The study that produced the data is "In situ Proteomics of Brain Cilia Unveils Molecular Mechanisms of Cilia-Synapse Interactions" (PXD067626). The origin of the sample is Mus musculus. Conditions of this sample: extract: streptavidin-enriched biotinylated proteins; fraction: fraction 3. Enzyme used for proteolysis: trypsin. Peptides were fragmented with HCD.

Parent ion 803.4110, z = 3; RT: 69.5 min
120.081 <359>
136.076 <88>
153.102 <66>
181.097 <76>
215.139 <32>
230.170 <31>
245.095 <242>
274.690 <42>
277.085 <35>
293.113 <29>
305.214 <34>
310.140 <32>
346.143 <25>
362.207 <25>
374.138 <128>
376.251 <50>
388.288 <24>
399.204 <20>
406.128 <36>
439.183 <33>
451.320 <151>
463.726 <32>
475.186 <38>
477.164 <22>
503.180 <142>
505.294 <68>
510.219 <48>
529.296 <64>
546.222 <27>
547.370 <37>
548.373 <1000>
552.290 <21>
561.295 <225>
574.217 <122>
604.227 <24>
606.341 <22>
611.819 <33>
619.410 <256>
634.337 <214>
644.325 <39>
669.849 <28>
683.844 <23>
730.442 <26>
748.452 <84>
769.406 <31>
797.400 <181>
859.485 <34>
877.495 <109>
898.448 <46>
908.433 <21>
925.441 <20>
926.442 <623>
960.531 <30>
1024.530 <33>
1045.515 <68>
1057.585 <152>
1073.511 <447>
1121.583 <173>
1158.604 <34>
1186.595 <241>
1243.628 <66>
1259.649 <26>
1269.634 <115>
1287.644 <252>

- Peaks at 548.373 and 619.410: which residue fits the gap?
  The spacing comes out at 71.037. That corresponds to alanine (A), residue mass 71.037.

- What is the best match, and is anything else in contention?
  (+304.21)-AEEYEFLTPM(+15.99)EEAPK(+304.21) (99%)

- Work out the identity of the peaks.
  y1 at 451.320; y2 at 548.373; y2++ at 274.690; y3 at 619.410; y4 at 748.452; y5 at 877.495; y6 at 1024.530; y7 at 1121.583; y7++ at 561.295; y8++ at 611.819; b1 at 376.251; b2 at 505.294; b3 at 634.337; b4 at 797.400; b5 at 926.442; b6 at 1073.511; b7 at 1186.595; b8 at 1287.644; y4-H2O at 730.442; y5-H2O at 859.485; y6-CH4SO at 960.531; y7-CH4SO at 1057.585; y7-CH4SO++ at 529.296; y7-H2O++ at 552.290; b5-H2O at 908.433; b8-H2O at 1269.634; a3 at 606.341; a4 at 769.406; a5 at 898.448; a6 at 1045.515; a7 at 1158.604; a8 at 1259.649; internal LT at 215.139; internal PM(+15.99) at 245.095; internal M(+15.99)E at 277.085; internal EY at 293.113; internal TPM(+15.99) at 346.143; internal FLT at 362.207; internal PM(+15.99)E at 374.138; internal M(+15.99)EE at 406.128; internal TPM(+15.99)E at 475.186; internal M(+15.99)EEA at 477.164; internal PM(+15.99)EE at 503.180; internal PM(+15.99)EEA at 574.217; immonium F at 120.081; immonium Y at 136.076; tag ion at 305.214

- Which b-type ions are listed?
  b1, b2, b3, b4, b5, b6, b7 and b8.

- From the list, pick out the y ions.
  y1, y2, y3, y4, y5, y6, y7 and y8.